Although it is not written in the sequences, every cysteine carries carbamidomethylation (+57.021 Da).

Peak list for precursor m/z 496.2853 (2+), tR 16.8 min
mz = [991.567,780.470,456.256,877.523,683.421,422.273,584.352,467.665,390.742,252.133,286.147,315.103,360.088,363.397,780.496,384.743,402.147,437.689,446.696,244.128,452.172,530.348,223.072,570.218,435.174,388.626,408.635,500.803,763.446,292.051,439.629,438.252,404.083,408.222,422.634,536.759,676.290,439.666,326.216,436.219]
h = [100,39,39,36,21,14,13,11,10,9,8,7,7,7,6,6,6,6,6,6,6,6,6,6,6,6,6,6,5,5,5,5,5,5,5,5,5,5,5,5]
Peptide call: GGPPVKPPSR, probability 99%
Mods: none
Molecular formula: C44H74N14O12
Theoretical neutral mass: 990.5611 Da
Error: -5.1 ppm
Explained intensity: 64%
Cleavages seen: 5 of 9
From protein: histidine kinase (CCNA_01755, A0A0H3CA83)
Position in protein: 498-507
Protein's organism: Caulobacter vibrioides
Residues the ladder does not order: P7-R10
What each peak is: 991.567 (prec); 780.470 (y7); 456.256 (y4); 877.523 (y8); 683.421 (y6); 422.273 (int(PPVK)); 584.352 (y5); 390.742 (y7++); 252.133 (int(GPP)); 763.446 (y7-NH3); 438.252 (y4-H2O); 408.222 (b5)

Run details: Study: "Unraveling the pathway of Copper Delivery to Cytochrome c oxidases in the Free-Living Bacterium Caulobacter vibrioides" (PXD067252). The sample material stems from Caulobacter vibrioides NA1000. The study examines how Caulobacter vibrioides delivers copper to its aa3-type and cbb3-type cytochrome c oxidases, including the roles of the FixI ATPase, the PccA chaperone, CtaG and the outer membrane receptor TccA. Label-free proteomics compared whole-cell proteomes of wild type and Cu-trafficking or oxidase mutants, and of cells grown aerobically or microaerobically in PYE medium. Experimental condition: strain: NA1000; material: whole cells. The peptides result from digestion with trypsin. Acquisition was done on timsTOF Pro.